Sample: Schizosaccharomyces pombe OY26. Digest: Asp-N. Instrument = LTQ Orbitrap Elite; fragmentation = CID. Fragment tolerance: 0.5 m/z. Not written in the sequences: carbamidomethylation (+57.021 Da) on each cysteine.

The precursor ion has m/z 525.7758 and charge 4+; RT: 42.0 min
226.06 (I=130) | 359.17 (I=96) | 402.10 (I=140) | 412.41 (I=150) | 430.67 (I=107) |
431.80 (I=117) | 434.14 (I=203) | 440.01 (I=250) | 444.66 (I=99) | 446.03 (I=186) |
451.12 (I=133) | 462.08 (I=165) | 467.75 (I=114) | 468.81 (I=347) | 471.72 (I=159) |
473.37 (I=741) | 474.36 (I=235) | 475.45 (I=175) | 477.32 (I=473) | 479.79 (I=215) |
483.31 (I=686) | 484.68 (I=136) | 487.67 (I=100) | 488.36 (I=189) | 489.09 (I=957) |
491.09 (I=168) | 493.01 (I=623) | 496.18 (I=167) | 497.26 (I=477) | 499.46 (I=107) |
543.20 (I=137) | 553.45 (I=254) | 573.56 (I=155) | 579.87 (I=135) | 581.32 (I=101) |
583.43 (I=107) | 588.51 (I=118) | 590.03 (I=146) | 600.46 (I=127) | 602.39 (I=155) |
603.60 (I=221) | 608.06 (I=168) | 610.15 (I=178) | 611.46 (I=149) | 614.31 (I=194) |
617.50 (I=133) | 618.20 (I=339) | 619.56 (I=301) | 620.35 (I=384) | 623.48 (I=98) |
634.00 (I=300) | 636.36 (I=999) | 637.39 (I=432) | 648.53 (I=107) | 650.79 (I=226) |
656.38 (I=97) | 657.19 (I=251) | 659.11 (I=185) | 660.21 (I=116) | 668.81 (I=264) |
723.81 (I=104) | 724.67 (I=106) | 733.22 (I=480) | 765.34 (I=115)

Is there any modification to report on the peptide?
The answer is no.

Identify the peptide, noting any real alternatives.
1. DKSKSRFKGAETEYNRAL (almost certain, 99%)

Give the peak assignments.
359.17	y(3)
473.37	y(4)
636.36	y(5)
765.34	y(6)
733.22	b(13)^2
489.09	b(13)^3 or b(8)^2
553.45	b(10)^2 or y(10)-H2O^2
618.20	b(11)^2 or y(5)-H2O
474.36	y(4) isotope
637.39	y(5) isotope

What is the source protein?
Probable Rho-GTPase-activating protein 7 (rga7, O94466), residues 166 to 183.

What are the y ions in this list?
y3, y4, y5 and y6.

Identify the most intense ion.
The ion at m/z 636.36 is y(5), corresponding to the last 5 residues (YNRAL), charge 1+.

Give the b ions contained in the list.
b13.